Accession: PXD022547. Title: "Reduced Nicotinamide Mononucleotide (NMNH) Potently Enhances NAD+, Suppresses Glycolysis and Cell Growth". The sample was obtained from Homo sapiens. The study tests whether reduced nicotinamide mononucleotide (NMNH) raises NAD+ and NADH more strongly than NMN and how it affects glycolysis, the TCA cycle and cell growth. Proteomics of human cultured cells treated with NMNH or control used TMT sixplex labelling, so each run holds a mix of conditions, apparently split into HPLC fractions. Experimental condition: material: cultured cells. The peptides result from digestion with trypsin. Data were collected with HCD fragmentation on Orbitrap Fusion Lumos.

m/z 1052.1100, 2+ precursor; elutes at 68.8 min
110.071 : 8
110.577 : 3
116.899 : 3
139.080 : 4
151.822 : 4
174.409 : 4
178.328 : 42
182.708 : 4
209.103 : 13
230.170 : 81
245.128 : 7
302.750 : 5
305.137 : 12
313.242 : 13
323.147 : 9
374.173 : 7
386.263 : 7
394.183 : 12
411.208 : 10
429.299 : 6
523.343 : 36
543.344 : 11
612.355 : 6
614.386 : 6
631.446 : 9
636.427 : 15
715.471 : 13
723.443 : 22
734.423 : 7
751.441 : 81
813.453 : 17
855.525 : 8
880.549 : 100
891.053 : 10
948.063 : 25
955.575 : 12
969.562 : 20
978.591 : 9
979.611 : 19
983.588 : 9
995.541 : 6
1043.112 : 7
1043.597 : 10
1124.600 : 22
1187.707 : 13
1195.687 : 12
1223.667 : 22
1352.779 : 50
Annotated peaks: 110.071 is Imm-H; 209.103 is b(2); 230.170 is cleaved tag; 245.128 is internal-PF; 305.137 is b(3)-18; 323.147 is b(3); 374.173 is internal-PFE; 394.183 is b(4); 429.299 is internal-AK[TMT6plex]; 523.343 is y(2); 543.344 is internal-NAK[TMT6plex]; 614.386 is internal-ANAK[TMT6plex]; 636.427 is y(3); 715.471 is internal-PFLK[TMT6plex]; 723.443 is a(5); 734.423 is b(5)-17; 751.441 is b(5); 855.525 is y(10)(2+); 880.549 is y(5); 891.053 is y(11)(2+); 948.063 is y(12)(2+); 969.562 is b(13)(2+); 979.611 is y(6); 983.588 is y(13)(2+); 1043.112 is prec-18(2+); 1043.597 is prec-17(2+); 1124.600 is b(8); 1223.667 is b(9); 1352.779 is y(9)
What it could be:
1. HANAK[TMT6plex]PFEVPFLK[TMT6plex]F: 0.99
Modified residues: a TMT 6/10/11-plex tag on K5 and a TMT 6/10/11-plex tag on K13; Monoisotopic mass: 2102.2083 Da; Intensity explained: 78%; Protein: ADP-sugar pyrophosphatase (NUDT5, Q9UKK9); Location: 206-219; Precursor neutral mass: 2102.205 Da; Residues whose order the peaks leave open: P6-E8, P10-F11